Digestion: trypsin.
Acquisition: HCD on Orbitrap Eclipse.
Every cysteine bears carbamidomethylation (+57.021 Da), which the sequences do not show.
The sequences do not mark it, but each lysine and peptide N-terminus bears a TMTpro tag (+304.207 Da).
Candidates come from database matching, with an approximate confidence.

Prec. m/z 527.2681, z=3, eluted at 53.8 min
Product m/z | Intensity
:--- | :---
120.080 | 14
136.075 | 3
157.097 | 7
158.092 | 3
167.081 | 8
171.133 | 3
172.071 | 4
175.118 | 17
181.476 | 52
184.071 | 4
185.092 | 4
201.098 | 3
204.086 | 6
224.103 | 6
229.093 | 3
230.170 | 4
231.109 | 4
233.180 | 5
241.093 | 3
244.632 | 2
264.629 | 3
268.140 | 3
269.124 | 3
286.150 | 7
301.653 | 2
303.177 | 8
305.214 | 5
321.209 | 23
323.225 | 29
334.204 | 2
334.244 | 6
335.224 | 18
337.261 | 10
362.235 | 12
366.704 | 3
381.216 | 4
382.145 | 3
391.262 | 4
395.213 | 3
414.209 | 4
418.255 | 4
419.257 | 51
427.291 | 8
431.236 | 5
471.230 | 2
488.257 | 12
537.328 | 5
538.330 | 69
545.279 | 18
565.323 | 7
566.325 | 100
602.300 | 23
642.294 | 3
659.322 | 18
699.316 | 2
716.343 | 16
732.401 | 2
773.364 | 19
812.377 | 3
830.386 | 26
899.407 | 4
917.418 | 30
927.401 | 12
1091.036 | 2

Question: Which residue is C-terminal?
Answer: R = arginine.

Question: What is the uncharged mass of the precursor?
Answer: Applying (m/z − 1.00728) × 3 yields 1578.782 Da.

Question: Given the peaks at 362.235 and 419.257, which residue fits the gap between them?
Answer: The gap equals 57.022 and corresponds to glycine (G), which has a residue mass of 57.021.

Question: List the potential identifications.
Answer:
- GGFPSGGGGGGGQQR	0.99

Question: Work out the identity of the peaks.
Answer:
175.118  y1
303.177  y2
431.236  y3
488.257  y4
244.632  y4++
545.279  y5
602.300  y6
301.653  y6++
659.322  y7
716.343  y8
773.364  y9
830.386  y10
917.418  y11
362.235  b1
419.257  b2
566.325  b3
158.092  y1-NH3
286.150  y2-NH3
414.209  y3-NH3
471.230  y4-NH3
264.629  y5-NH3++
642.294  y7-NH3
699.316  y8-NH3
899.407  y11-H2O
732.401  b5-H2O
334.244  a1
391.262  a2
538.330  a3
157.097  PS-CO internal
167.081  PS-H2O internal
172.071  GGG internal
185.092  PS internal
229.093  GGGG internal
120.080  immonium F
305.214  whole tag

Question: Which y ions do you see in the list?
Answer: y1, y2, y3, y4, y5, y6, y7, y8, y9, y10 and y11.

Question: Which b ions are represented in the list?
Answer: b1, b2 and b3.